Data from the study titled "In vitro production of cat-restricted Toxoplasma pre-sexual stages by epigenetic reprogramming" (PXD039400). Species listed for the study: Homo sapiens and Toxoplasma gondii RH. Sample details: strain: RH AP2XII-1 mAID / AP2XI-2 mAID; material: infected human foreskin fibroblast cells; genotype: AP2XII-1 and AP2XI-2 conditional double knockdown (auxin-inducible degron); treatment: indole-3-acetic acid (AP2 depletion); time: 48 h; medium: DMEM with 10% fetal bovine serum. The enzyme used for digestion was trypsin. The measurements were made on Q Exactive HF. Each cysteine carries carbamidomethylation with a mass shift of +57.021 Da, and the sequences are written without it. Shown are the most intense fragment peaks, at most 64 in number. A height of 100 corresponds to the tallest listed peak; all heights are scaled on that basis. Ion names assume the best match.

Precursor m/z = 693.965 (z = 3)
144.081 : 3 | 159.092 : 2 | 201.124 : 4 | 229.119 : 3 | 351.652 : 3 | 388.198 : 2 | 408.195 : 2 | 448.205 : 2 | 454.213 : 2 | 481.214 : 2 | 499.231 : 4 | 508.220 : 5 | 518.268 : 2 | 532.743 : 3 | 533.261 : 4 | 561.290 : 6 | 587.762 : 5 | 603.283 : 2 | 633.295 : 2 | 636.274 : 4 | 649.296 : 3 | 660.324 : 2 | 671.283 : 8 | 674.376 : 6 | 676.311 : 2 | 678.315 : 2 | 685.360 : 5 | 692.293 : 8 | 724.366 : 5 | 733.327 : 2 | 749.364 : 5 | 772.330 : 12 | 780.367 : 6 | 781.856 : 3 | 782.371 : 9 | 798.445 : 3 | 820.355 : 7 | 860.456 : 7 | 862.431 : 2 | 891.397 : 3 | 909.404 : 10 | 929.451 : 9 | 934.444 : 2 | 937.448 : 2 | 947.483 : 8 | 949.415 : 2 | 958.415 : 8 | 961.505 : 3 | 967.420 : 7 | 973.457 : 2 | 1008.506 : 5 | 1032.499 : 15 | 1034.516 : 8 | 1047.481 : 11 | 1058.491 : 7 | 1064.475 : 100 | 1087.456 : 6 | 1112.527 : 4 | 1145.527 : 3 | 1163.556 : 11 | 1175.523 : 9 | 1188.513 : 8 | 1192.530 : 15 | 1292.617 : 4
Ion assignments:
159.092  immonium W
201.124  a2
229.119  b2
499.231  internal-PSWQ
532.743  y8^2
692.293  y5
733.327  y11^2
781.856  y12^2
820.355  y6
967.420  y7
1064.475  y8
1175.523  y9-NH3
1192.530  y9
Rank 1: VECEPSWQPFQGHCYR [0.99]
Modifications: only the fixed ones; Bonds covered: 8 of 15; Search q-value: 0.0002; Protein: C-type mannose receptor 2 (MRC2, Q9UBG0); Location: 380-395; Protein's organism: Homo sapiens; Order not shown by the fragments: V1-E2, C3-E4, S6-W7, G12-R16